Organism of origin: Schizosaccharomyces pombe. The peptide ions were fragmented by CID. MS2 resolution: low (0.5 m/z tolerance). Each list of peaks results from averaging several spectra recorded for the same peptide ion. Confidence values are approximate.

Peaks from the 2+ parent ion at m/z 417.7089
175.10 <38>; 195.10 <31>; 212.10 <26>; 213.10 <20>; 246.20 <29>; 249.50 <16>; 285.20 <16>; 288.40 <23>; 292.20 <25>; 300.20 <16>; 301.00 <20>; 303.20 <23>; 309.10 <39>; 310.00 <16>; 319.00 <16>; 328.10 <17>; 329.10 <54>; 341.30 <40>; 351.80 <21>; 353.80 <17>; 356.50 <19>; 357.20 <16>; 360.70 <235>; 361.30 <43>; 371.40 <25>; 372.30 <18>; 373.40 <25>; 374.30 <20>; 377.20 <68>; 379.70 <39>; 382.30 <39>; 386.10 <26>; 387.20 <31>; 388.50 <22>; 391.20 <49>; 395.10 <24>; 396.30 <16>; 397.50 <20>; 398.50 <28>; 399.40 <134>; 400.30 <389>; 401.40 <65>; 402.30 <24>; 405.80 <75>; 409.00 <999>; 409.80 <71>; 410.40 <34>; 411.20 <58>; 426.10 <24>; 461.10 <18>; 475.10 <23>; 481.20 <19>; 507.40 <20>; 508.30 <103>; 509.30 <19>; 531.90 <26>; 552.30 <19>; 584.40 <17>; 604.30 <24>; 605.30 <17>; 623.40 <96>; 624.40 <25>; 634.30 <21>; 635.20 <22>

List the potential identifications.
{"NPDVYAR": "99%"}

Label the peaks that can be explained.
175.10 y(1); 195.10 b(2)-NH3; 212.10 b(2); 246.20 y(2); 309.10 b(3)-H2O; 360.70 y(6)++; 391.20 y(3)-H2O; 409.00 prec-H2O++; 508.30 y(4); 509.30 y(4) iso1; 623.40 y(5); 624.40 y(5) iso1

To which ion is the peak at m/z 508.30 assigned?
Ion: y(4). m/z: 508.30. Corresponds to the last 4 residues (VYAR), charge 1+.

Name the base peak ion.
The signal at m/z 409.00 is annotated prec-H2O++: the whole peptide after loss of water.

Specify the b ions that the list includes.
b2.

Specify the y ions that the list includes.
y1, y2, y4, y5 and y6.